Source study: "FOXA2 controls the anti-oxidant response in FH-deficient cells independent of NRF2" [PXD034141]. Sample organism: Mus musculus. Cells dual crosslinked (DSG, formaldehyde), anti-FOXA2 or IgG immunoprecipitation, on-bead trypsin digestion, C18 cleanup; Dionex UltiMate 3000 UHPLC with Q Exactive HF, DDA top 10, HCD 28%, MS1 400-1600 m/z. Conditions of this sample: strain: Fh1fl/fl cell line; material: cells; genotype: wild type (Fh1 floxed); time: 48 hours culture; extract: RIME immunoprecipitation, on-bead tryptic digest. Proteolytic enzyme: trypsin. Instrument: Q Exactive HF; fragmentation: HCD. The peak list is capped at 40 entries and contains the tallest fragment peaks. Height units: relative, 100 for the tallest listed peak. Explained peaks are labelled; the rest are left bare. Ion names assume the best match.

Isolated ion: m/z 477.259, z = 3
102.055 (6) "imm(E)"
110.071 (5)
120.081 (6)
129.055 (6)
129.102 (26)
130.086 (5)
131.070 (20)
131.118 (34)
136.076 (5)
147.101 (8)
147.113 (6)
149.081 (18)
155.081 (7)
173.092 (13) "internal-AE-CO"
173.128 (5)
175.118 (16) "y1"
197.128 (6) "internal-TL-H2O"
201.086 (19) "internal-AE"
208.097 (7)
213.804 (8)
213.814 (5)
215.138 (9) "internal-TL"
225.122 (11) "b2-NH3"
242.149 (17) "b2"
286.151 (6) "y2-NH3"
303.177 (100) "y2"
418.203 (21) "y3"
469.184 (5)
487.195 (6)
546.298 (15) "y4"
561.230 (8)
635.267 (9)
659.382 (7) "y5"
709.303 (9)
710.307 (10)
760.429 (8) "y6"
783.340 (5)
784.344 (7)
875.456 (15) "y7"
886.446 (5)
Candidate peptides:
1. LQAEIDTLKN(+0.98)QR (confidence 98%)
Modifications: deamidation on N10 | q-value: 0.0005 | Species: Mus musculus | Neutral mass: 1428.755 Da